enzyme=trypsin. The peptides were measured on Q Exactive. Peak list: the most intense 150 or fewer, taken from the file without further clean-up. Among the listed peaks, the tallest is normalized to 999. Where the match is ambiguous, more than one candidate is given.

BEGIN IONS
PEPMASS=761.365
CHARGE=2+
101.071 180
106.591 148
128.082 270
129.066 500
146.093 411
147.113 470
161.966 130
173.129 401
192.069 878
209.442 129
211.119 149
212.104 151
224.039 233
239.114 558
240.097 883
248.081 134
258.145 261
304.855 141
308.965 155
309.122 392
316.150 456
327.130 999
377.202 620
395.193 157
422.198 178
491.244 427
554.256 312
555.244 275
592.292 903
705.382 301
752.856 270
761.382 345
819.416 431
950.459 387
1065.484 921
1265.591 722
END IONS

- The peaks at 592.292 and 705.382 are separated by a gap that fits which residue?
  Observed difference: 113.090. Matching residue: leucine or isoleucine (L/I). Residue mass: 113.084.

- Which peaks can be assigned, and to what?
  y1+ +K at 147.113, y3+ +TE at 377.202, y4+ +N at 491.244, y5+ +T at 592.292, y6+ +L at 705.382, y7+ +N at 819.416, y8+ +M at 950.459, y9+ +D at 1065.484, y11+ +SL at 1265.591, y2-H2O+ at 258.145, b2-H2O+ at 239.114, b2-NH3+ at 240.097, b3-NH3+ at 327.130, b5-H2O+ at 554.256, b5-NH3+ at 555.244, a1+ at 101.071, precursor-NH3++ at 752.856, int. SLD at 316.150

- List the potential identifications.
  QQSLDMNLTNTEK
ID confidence: 99%

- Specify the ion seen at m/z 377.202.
  For m/z 377.202, the assignment is y3+: the last 3 residues (TEK), charge 1+.